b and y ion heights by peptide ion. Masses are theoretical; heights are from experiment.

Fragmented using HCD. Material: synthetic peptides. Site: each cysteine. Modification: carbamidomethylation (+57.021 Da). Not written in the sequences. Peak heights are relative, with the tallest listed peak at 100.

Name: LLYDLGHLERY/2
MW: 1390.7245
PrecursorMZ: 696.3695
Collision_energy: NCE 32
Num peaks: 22
182.081 4 y1
227.175 53 b2
338.182 14 y2
359.188 11 y5^2
387.698 10 y6^2
390.239 3 b3
444.240 22 y7^2
467.225 16 y3
501.754 25 y8^2
505.266 17 b4
580.309 29 y4
583.285 57 y9^2
605.833 2 b10^2
639.828 24 y10^2
717.368 32 y5
774.389 100 y6
812.430 4 b7
887.473 64 y7
925.514 2 b8
1002.500 77 y8
1165.564 97 y9
1278.648 11 y10

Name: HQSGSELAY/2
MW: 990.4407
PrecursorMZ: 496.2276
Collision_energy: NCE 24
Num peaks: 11
182.081 72 y1
253.118 33 y2
266.125 2 b2
313.630 3 b6^2
366.202 2 y3
370.172 28 b7^2
405.691 18 b8^2
497.210 1 b5
626.253 45 b6
739.337 83 b7
810.374 100 b8

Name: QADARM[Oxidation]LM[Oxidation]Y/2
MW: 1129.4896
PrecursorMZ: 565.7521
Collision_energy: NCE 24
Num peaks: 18
182.081 83 y1
200.103 28 b2
315.130 9 b3
329.117 70 y2
386.167 2 b4
401.697 11 b7^2
408.691 2 y6^2
442.201 9 y3
466.204 65 y7^2
475.215 100 b8^2
542.268 4 b5
589.236 7 y4
689.304 7 b6
745.337 15 y5
802.388 30 b7
816.374 17 y6
931.401 65 y7
1002.438 13 y8

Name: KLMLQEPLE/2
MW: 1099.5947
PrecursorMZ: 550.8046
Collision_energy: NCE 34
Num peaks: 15
148.060 95 y1
242.186 5 b2
261.145 34 y2
307.688 8 b5^2
358.197 50 y3
372.210 6 b6^2
373.227 12 b3
420.736 4 b7^2
486.311 17 b4
487.240 6 y4
614.369 19 b5
728.383 2 y6
743.412 100 b6
840.465 13 b7
953.549 20 b8

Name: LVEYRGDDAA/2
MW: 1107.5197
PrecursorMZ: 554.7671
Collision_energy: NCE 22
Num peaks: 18
161.092 7 y2
213.160 49 b2
276.119 1 y3
342.202 9 b3
448.167 2 y5
448.691 5 y8^2
474.725 10 b8^2
498.225 7 y9^2
510.243 43 b9^2
604.269 3 y6
661.367 4 b5
718.388 1 b6
767.332 18 y7
833.415 3 b7
896.374 100 y8
948.442 11 b8
995.443 9 y9
1019.479 6 b9

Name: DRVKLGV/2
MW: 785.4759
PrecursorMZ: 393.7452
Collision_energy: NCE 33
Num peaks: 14
118.086 32 y1
175.108 84 y2
250.153 4 b4^2
272.135 25 b2
288.192 8 y3
306.695 50 b5^2
335.206 43 b6^2
336.232 66 y6^2
371.204 16 b3
416.287 7 y4
499.299 100 b4
515.355 8 y5
612.383 38 b5
669.404 18 b6

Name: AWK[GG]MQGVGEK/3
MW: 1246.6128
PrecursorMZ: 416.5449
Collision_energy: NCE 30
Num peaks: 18
147.113 59 y1
250.634 4 b3^2
258.124 37 b2
276.155 8 y2
316.155 4 b4^2
333.177 76 y3
374.687 3 y7^2
432.245 17 y4
458.229 3 b7^2
489.267 100 y5
495.755 21 y8^2
500.262 35 b3
588.795 3 y9^2
617.325 28 y6
631.302 8 b4
748.366 38 y7
816.382 3 b6
990.504 4 y8

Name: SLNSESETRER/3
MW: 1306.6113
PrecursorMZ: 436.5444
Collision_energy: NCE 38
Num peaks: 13
175.119 41 y1
201.123 17 b2
281.159 35 y4^2
304.162 10 y2
345.680 5 y5^2
389.196 38 y6^2
453.717 11 y7^2
497.233 46 y8^2
554.255 100 y9^2
561.310 5 y4
610.797 3 y10^2
777.385 6 y6
906.428 4 y7

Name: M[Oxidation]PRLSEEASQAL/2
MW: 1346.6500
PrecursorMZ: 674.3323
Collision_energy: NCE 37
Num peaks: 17
132.102 25 y1
203.139 22 y2
331.198 2 y3
365.681 8 b6^2
401.197 5 b3
430.203 54 b7^2
465.721 19 b8^2
509.237 6 b9^2
514.281 6 b4
601.313 11 b5
608.785 4 b11^2
730.355 45 b6
859.398 100 b7
930.435 54 b8
1017.467 28 b9
1145.526 11 b10
1216.563 3 b11

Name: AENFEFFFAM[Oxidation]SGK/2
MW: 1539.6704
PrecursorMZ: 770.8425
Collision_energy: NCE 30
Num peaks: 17
147.113 4 y1
201.087 65 b2
204.134 11 y2
291.166 34 y3
315.130 63 b3
438.202 32 y4
462.198 21 b4
509.239 47 y5
591.241 9 b5
656.307 65 y6
738.309 6 b6
803.376 74 y7
950.444 100 y8
1032.446 1 b8
1079.487 67 y9
1226.555 24 y10
1340.598 13 y11

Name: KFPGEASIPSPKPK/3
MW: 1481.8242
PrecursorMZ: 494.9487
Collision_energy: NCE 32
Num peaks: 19
235.160 2 y4^2
244.166 21 y2
276.171 5 b2
315.666 2 b6^2
327.203 56 y6^2
359.182 6 b7^2
372.261 3 y3
430.245 1 b4
469.313 37 y4
556.345 16 y5
559.287 7 b5
604.338 6 y12^2
630.325 10 b6
653.398 100 y6
677.872 1 y13^2
717.357 37 b7
766.482 2 y7
830.441 8 b8
853.514 2 y8

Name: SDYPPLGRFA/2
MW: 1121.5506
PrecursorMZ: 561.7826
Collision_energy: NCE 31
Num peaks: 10
203.066 7 b2
330.695 25 y6^2
366.130 5 b3
379.221 100 y7^2
450.246 7 y4
463.182 2 b4
563.330 7 y5
660.383 78 y6
757.436 59 y7
920.499 3 y8

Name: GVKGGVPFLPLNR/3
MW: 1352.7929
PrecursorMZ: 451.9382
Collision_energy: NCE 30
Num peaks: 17
175.119 5 y1
250.153 27 y4^2
289.162 4 y2
298.182 19 b7^2
306.695 2 y5^2
342.214 8 b4
399.235 2 b5
402.246 11 y3
428.756 1 y7^2
498.303 21 b6
499.299 100 y4
595.356 2 b7
612.383 11 y5
742.425 25 b8
759.451 4 y6
855.509 2 b9
856.504 2 y7